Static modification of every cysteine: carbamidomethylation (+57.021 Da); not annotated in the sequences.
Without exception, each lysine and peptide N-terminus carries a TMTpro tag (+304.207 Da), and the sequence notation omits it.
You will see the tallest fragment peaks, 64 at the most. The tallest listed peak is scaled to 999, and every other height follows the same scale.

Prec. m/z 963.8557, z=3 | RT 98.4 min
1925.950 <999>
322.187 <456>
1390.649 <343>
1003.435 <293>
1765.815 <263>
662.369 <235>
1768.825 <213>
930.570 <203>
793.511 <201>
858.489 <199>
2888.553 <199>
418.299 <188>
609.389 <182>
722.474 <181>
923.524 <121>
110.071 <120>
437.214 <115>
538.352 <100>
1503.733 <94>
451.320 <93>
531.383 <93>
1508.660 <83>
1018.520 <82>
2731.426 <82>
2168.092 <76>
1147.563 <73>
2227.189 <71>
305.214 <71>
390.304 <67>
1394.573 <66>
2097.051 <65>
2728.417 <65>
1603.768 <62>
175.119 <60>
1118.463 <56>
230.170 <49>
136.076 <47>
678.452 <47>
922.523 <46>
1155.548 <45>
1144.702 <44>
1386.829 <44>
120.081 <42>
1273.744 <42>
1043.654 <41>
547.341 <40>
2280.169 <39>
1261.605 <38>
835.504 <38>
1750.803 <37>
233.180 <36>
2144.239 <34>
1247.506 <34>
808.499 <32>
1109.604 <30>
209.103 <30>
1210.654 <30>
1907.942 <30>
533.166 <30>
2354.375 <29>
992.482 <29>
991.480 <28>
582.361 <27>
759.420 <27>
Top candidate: LEDPVCENEILETLHAIASK (0.99)
Mods: only the fixed ones
Formula: C114[13C]14H211N27[15N]4O41S
Calculated monoisotopic mass: 2888.5451 Da
Backbone bonds with an ion: 19 of 19
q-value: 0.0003
Neutral mass: 2888.545 Da
Assigned peaks: y1 at 451.320 | y2 at 538.352 | y3 at 609.389 | y4 at 722.474 | y5 at 793.511 | y6 at 930.570 | y7 at 1043.654 | y8 at 1144.702 | y9 at 1273.744 | y10 at 1386.829 | b1 at 418.299 | b2 at 547.341 | b3 at 662.369 | b4 at 759.420 | b5 at 858.489 | b6 at 1018.520 | b7 at 1147.563 | b8 at 1261.605 | b9 at 1390.649 | b10 at 1503.733 | b15 at 2097.051 | b16 at 2168.092 | a1 at 390.304 | internal HA at 209.103 | internal LHA at 322.187 | internal CENE at 533.166 | H immonium at 110.071 | whole tag at 305.214

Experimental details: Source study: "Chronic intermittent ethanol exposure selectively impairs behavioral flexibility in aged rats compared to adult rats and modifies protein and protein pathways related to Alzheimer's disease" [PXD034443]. Taxon: Rattus norvegicus. Experimental condition: material: hippocampus; time: aged (70 weeks old at start); tmt mix: ethanol gavage and water gavage rats; fraction: 2. Digested with trypsin. Which instrument? Q Exactive HF.